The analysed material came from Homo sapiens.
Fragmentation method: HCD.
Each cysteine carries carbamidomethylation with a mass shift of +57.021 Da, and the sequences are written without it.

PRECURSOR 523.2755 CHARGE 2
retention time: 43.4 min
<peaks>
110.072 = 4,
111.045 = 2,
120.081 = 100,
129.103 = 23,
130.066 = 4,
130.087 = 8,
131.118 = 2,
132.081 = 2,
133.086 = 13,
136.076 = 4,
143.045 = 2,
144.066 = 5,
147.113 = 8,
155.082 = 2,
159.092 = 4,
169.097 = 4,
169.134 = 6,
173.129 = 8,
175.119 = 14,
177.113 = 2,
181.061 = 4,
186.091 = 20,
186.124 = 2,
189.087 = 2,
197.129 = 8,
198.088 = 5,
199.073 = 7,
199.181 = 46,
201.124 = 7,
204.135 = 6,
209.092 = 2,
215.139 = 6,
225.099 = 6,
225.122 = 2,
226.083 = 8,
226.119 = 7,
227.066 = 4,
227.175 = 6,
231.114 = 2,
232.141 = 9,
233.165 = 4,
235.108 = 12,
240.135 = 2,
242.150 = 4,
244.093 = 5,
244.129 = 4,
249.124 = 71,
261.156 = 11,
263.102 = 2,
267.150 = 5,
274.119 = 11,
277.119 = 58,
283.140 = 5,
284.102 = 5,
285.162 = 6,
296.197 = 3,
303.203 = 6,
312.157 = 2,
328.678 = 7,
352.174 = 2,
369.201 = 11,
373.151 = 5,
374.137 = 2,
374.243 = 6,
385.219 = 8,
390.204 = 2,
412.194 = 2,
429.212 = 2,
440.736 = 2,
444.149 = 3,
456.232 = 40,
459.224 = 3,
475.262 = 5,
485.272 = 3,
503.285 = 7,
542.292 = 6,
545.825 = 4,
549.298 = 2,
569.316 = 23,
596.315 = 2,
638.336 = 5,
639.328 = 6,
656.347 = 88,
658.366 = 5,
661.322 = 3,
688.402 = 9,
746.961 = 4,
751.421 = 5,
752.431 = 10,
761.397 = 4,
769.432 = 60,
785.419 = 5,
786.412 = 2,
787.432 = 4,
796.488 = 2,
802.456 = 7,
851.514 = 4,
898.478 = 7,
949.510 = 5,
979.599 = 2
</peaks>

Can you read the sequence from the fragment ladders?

The precursor is at m/z 523.2755, its charge is 2+, and its neutral mass is 1044.536 Da.

y series, read from the C-terminus, beginning at water plus a proton (19.018):
y1 175.119: +156.101 = R
y2 232.141: +57.022 = G
y3 369.201: +137.060 = H
y4 456.232: +87.031 = S
y5 569.316: +113.084 = L/I
y6 656.347: +87.031 = S
y7 769.432: +113.085 = L/I
y8 898.478: +129.046 = E
Step from the last y ion to MH+: 147.07 = F

We read the b series from the N-terminus, starting from a proton (1.007):
b2 277.119: +276.112 = a gap (could be E + F, in either order)
b3 390.204: +113.085 = L/I

Result: FEISLSHGR, 1044.535 Da (calculated). Caveat: nothing in these steps tells L from I.

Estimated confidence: almost certain
Annotated peaks:
imm. H: 110.072
imm. F: 120.081
int(IS-CO): 173.129
y1+: 175.119
int(IS): 201.124
int(SH): 225.099
y2+: 232.141
a2+: 249.124
b2+: 277.119
y5++: 285.162
y6++: 328.678
y3-NH3+: 352.174
y3+: 369.201
y7++: 385.219
b3+: 390.204
y8-H2O++: 440.736
y4+: 456.232
b4-H2O+: 459.224
y5+: 569.316
y6-H2O+: 638.336
y6-NH3+: 639.328
y6+: 656.347
y7-H2O+: 751.421
y7+: 769.432
y8+: 898.478